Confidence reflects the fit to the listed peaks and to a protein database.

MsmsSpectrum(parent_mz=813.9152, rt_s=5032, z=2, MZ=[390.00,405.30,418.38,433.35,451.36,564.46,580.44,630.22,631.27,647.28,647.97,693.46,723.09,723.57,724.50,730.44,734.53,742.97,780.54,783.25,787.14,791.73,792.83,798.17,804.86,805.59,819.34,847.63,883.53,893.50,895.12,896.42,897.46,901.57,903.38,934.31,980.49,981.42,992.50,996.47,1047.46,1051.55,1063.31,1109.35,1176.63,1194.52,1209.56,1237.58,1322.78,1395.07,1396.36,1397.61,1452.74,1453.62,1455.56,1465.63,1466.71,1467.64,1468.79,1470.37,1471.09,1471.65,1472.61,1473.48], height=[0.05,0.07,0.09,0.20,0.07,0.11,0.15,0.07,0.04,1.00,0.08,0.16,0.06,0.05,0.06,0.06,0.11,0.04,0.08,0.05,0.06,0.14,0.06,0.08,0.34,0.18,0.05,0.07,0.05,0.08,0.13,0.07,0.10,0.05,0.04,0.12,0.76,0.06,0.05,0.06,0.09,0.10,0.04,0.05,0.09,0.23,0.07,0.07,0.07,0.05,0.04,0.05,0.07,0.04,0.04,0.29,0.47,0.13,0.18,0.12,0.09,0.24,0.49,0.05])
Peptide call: (+304.21)-QFLDGDAWTNR
ID confidence: 0.99
Molecular formula: C66[13C]7H108N18[15N]2O22; Intensity explained: 45%; Cleavages seen: 8 of 10; Protein match: Calreticulin (Calr, P14211); Residues: 26-36
Peak assignments: y5 647.28 | y7 819.34 | y8 934.31 | y9 1047.46 | y10 1194.52 | b1 433.35 | b2 580.44 | b3 693.46 | b6 980.49 | b7 1051.55 | b8 1237.58 | b10 1452.74 | y5-NH3 630.22 | y10-H2O 1176.63 | a1 405.30 | a4 780.54 | parent-H2O++ 804.86 | b6 13C 981.42 | b10 13C 1453.62

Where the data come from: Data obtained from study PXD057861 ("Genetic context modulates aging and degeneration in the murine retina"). The sample originates from Mus musculus. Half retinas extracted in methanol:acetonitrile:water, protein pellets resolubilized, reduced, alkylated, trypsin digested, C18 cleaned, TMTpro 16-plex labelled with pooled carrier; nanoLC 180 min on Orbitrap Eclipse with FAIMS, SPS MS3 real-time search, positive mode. Sample conditions: material: retina; mixed conditions: nine mouse strains at 4, 12 and 18 months, both sexes, plus pooled carrier channel. Enzymatic digestion was performed using trypsin. Fragmentation: CID; instrument: Orbitrap Eclipse. Fragment tolerance: 0.5 m/z.